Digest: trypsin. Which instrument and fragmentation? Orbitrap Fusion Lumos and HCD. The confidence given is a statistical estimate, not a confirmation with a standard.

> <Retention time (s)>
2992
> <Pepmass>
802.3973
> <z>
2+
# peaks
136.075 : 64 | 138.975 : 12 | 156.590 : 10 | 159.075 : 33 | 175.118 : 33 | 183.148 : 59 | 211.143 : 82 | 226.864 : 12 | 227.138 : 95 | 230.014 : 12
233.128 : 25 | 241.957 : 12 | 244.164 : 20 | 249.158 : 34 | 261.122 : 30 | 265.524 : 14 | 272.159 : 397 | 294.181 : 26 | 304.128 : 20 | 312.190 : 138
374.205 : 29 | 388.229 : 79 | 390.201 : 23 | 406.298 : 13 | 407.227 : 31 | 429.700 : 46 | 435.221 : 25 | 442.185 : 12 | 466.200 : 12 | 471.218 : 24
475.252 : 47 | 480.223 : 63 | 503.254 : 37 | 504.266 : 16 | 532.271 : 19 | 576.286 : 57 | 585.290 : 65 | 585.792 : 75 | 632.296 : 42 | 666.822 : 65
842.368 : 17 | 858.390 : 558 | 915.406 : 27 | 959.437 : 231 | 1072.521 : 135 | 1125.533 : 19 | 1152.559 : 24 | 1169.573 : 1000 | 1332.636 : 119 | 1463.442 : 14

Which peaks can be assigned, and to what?
175.118 y1, 388.229 y4, 503.254 y5, 632.296 y6, 858.390 y8, 429.700 y8++, 959.437 y9, 480.223 y9++, 1072.521 y10, 1169.573 y11, 585.290 y11++, 1332.636 y12, 666.822 y12++, 159.075 b2, 272.159 b3, 435.221 b4, 532.271 b5, 471.218 y9-H2O++, 576.286 y11-H2O++, 244.164 a3, 407.227 a4, 183.148 internal-PL-CO, 211.143 internal-PL, 233.128 internal-YP-CO, 261.122 internal-YP, 294.181 internal-PLT-H2O, 312.190 internal-PLT, 374.205 internal-IYP, 475.252 internal-YPLT, 136.075 imm(Y), 585.792 y11++ 13C

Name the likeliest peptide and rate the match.
SAIYPLTPEQ(deam)DAAAR - secure, 99%

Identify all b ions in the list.
b2, b3, b4 and b5.

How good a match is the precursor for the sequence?
Theoretical m/z = 802.4018, thus error = -5.5 ppm.